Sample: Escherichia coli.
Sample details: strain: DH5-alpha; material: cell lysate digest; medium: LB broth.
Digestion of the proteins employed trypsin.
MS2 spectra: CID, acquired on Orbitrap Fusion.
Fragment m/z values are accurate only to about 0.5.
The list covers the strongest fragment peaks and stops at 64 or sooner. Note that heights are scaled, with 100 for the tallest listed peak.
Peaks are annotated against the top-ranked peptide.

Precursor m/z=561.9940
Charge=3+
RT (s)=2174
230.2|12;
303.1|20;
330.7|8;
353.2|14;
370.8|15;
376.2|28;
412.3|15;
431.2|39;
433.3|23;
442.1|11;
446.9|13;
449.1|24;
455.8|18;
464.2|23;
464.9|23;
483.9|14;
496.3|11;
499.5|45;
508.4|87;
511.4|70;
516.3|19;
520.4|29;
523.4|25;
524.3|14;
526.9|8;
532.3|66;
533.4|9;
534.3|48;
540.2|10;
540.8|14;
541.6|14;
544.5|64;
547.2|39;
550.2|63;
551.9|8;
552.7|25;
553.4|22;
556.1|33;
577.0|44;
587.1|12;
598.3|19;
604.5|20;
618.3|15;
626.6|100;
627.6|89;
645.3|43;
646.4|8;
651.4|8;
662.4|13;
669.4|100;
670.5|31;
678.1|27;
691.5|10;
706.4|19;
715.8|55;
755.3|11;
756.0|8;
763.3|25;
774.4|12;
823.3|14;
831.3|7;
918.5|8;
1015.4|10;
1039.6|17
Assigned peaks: y2 = 303.1; y3 = 431.2; y4 = 532.3; y5 = 645.3; y6 = 774.4; y8 = 918.5; y9 = 1015.4; y9^2 = 508.4; b4 = 669.4; b6^2 = 412.3; b7^2 = 455.8; b8 = 1039.6; b8^2 = 520.4; b9^2 = 577.0; b11^2 = 691.5; b12^2 = 755.3; b4-H2O = 651.4; b7-H2O^2 = 446.9; b8-H2O^2 = 511.4; b10-H2O^2 = 618.3; p-H2O^3 = 556.1; y4 M+1 = 533.4; y5 M+1 = 646.4; b4 M+1 = 670.5
Best hit: [+229.1629]-IVNLPGSEITQQR [0.99]
PTMs: a TMT 6/10/11-plex tag on the N-terminus; Mass error: +5.0 ppm; Explained intensity: 41%; Cleavages seen: 9 of 12; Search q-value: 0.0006; Protein match: Respiratory nitrate reductase 1 alpha chain (narG, P09152); Position in protein: 1169-1181; Neutral mass: 1682.960 Da